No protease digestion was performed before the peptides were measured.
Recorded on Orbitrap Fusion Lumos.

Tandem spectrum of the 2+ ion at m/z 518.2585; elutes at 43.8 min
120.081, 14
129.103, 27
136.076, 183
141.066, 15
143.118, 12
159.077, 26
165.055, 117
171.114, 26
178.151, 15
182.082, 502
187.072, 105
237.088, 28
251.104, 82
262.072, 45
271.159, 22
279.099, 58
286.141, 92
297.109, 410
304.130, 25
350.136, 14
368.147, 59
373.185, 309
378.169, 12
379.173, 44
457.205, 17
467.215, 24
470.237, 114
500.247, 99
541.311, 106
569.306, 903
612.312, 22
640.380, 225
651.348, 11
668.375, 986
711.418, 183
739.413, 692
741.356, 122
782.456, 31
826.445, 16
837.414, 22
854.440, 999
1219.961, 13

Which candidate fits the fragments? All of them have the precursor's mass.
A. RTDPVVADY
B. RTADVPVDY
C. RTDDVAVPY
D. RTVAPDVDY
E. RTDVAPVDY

A = RTDPVVADY. Matched ions (b and y): 10 for A, 4 for B, 3 for C, 4 for D and 5 for E.

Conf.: confident, 99%
Matched peaks: 182.082: y1, 297.109: y2, 368.147: y3, 467.215: y4, 373.185: b3, 470.237: b4, 569.306: b5, 668.375: b6, 739.413: b7, 854.440: b8, 279.099: y2-H2O, 350.136: y3-H2O, 651.348: b6-NH3, 837.414: b8-NH3, 541.311: a5, 640.380: a6, 711.418: a7, 826.445: a8, 143.118: internal VA-CO, 159.077: internal AD-CO, 171.114: internal VA, 187.072: internal AD, 286.141: internal VAD, 136.076: imm(Y)